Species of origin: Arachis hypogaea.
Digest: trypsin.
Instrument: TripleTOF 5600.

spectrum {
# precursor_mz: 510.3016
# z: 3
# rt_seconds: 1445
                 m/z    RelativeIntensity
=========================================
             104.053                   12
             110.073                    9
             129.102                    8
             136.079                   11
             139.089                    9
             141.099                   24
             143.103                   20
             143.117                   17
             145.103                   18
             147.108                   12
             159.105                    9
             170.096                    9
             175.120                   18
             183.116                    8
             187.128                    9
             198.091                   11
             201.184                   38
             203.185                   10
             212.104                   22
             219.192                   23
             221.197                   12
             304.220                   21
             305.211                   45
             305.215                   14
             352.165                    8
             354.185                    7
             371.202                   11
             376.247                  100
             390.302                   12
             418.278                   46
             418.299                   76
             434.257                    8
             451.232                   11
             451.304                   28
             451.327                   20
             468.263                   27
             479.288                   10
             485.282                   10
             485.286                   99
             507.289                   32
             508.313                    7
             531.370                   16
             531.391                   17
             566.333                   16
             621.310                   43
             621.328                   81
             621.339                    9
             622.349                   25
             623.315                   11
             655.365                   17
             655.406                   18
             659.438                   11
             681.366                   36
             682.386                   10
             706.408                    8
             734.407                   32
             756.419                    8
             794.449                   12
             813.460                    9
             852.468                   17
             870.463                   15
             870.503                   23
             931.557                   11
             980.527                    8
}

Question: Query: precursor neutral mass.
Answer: Taking the proton mass 1.00728 off the m/z and then multiplying by 3 gives 1527.883 Da.

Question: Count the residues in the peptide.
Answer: Residues: 12.

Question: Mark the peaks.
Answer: 175.120: y1, 305.215: tag ion, 371.202: y3-NH3, 390.302: a1, 418.299: b1, 468.263: y4-NH3, 485.282: y4, 531.391: b2, 655.406: y6, 659.438: b3, 756.419: y7, 813.460: y8, 852.468: y9-H2O, 870.463: y9, 931.557: b7, 980.527: y10-H2O

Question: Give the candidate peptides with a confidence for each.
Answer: [iTRAQ8plex]-ILQGGTGIPNVR, very strong, 99%

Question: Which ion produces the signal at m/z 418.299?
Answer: The peak at m/z 418.299 belongs to b1, i.e. the first residue (I), charge 1+.

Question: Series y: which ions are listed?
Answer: y1, y4, y6, y7, y8 and y9.

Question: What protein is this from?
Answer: non-specific serine/threonine protein kinase (Ahy_A01g001650, A0A445EP82), residues 58 to 69; the same sequence is also encoded elsewhere (other genes: 1).

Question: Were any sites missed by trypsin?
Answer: No missed sites.